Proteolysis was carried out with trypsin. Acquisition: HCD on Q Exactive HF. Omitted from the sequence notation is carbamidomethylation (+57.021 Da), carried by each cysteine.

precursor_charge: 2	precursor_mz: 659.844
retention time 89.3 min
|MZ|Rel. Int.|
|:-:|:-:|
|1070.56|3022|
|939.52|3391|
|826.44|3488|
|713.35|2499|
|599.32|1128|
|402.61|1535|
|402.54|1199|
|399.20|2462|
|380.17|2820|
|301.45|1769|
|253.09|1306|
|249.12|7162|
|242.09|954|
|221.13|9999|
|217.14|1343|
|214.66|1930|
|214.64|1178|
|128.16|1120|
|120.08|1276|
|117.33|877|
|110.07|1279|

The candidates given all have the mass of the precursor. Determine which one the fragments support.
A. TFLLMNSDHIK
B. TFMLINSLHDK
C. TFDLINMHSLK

TFMLINSLHDK, candidate B.

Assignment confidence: 0.99
Fragment assignments:
| m/z | ion |
|---|---|
| 221.13 | a2 |
| 249.12 | b2 |
| 826.44 | y7 |
| 939.52 | y8 |
| 1070.56 | y9 |
| 380.17 | b3 |
| 713.35 | y6 |
| 399.20 | y3 |
| 253.09 | internal HD |
| 110.07 | immonium H |
| 120.08 | immonium F |
| 599.32 | y5 |